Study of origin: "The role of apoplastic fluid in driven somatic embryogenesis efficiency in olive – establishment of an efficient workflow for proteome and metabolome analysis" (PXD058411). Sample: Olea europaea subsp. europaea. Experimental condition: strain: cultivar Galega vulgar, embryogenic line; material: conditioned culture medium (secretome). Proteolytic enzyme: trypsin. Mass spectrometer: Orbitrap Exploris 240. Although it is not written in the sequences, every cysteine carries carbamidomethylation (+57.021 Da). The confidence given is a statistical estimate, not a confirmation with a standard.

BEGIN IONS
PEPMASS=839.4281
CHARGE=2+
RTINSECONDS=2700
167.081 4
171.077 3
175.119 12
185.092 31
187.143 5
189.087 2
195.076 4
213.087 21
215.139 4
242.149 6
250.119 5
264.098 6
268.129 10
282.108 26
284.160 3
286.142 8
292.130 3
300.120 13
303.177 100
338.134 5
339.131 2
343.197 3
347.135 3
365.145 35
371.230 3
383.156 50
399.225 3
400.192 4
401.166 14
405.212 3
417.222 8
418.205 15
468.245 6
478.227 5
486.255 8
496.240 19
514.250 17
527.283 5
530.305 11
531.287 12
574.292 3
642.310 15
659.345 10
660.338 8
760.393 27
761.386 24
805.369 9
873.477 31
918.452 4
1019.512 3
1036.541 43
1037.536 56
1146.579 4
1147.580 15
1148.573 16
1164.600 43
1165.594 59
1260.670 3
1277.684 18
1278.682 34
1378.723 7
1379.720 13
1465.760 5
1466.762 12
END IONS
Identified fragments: y1 +R (175.119); y2 +Q (303.177); y3 +N (417.222); y4 +I (530.305); y5 +E (659.345); y6 +T (760.393); y7 +L (873.477); y8 +Y (1036.541); y9 +Q (1164.600); y10 +L (1277.684); y11 +T (1378.723); y12 +S (1465.760); b2 +DP (213.087); b3 +S (300.120); b4 +T (401.166); b5 +L (514.250); b6 +Q (642.310); b7 +Y (805.369); b8 +L (918.452); b9 +T (1019.512); y3-NH3 (400.192); y9-H2O (1146.579); y9-NH3 (1147.580); y9-NH3++ (574.292); b2-H2O (195.076); b3-H2O (282.108); b4-H2O (383.156); b5-H2O (496.240); a2 (185.092); a5 (486.255); int(ST-H2O) (171.077); int(TL-CO) (187.143); int(ST) (189.087); int(TL) (215.139); int(LQ) (242.149); int(QY) (292.130); int(TLQ) (343.197); int(PSTL) (399.225); int(LQY) (405.212); int(PSTLQ) (527.283); y8 isotope (1037.536); y9 isotope (1165.594)
Hits: {"DPSTLQYLTEINQR": "very high"}
PTMs: none; Calculated mass: 1676.8370 Da; Precursor error: +2.8 ppm; Explained intensity: 76%; Cleavages seen: 12 of 13; Protein: Basic 7S globulin-like (OLEA9_A000462, A0A8S0VLB5); Location: 40-53; Organism: Olea europaea; Neutral mass: 1676.842 Da; Residues whose order the peaks leave open: D1-P2